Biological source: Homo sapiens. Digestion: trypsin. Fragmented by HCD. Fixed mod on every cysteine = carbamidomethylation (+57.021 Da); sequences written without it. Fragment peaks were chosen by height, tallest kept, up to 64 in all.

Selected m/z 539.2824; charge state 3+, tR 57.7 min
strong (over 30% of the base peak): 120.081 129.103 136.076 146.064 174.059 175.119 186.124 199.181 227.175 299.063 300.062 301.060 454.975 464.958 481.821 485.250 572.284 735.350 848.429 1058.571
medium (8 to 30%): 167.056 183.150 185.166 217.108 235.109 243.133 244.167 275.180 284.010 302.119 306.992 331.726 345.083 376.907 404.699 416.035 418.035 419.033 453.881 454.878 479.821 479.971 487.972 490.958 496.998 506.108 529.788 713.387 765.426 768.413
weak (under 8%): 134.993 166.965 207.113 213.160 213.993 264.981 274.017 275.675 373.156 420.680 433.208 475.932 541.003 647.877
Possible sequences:
1) [Acetyl]-MQAGKPILYSYFR, 99%
Mods: acetylation on the N-terminus
Molecular formula: C76H114N18O19S
Precursor error: +1.6 ppm
Share of listed intensity explained: 49%
Protein: Maleylacetoacetate isomerase (GSTZ1, O43708)
Position in protein: 1-13
Species: Homo sapiens
Measured neutral mass: 1614.825 Da
Annotated peaks: y8 (1058.571) | y5 (735.350) | imm(Y) (136.076) | y4 (572.284) | int. IL (227.175) | b1 (174.059) | int. IL-CO (199.181) | int. GK (186.124) | a1 (146.064) | y1 (175.119) | y6 (848.429) | y3 (485.250) | imm(F) (120.081) | y12-NH3^2 (713.387) | b2 (302.119) | y8^2 (529.788) | y3^2 (243.133) | b7 (768.413) | b3 (373.156)